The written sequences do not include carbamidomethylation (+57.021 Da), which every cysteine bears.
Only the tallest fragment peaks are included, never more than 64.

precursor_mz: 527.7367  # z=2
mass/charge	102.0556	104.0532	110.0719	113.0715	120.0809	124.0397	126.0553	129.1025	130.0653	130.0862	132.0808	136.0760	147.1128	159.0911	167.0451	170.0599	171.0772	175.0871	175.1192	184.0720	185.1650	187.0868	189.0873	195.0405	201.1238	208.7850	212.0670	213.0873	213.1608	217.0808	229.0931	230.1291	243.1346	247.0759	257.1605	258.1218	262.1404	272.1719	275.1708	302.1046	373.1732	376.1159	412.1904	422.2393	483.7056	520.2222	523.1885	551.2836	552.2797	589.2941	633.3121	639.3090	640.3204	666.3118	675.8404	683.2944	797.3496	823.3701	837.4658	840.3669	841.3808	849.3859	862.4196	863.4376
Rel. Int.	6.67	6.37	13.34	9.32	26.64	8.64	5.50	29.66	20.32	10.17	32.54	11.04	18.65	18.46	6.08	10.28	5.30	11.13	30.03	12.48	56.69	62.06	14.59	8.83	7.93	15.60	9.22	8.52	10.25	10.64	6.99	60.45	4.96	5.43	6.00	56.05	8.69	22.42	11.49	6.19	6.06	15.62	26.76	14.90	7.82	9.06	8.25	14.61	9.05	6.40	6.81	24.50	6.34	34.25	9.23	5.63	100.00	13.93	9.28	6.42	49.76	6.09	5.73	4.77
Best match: AWMDEFQK
Reliability: 99%
Modifications: none | Elemental formula: C48H67N11O14S | Theoretical neutral mass: 1053.4590 Da | Precursor mass error: -0.1 ppm | Bonds covered: 6 of 7 | Precursor neutral mass: 1053.459 Da | Order not fixed by the main ion series: A1-W2
Labelled peaks: 147.1128 y1 | 275.1708 y2 | 422.2393 y3 | 551.2836 y4 | 666.3118 y5 | 797.3496 y6 | 258.1218 b2 | 129.1025 y1-H2O | 130.0862 y1-NH3 | 257.1605 y2-H2O | 483.7056 y7-NH3^2 | 230.1291 a2 | 376.1159 internal MDE | 523.1885 internal MDEF | 102.0556 immonium E | 104.0532 immonium M | 120.0809 immonium F | 159.0911 immonium W

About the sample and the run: This one is from Arabidopsis thaliana. Recorded for this sample: strain: Columbia-0; genotype: wild type. Protein cleavage by trypsin. The instrument in this experiment was Q Exactive HF; ions were fragmented by HCD.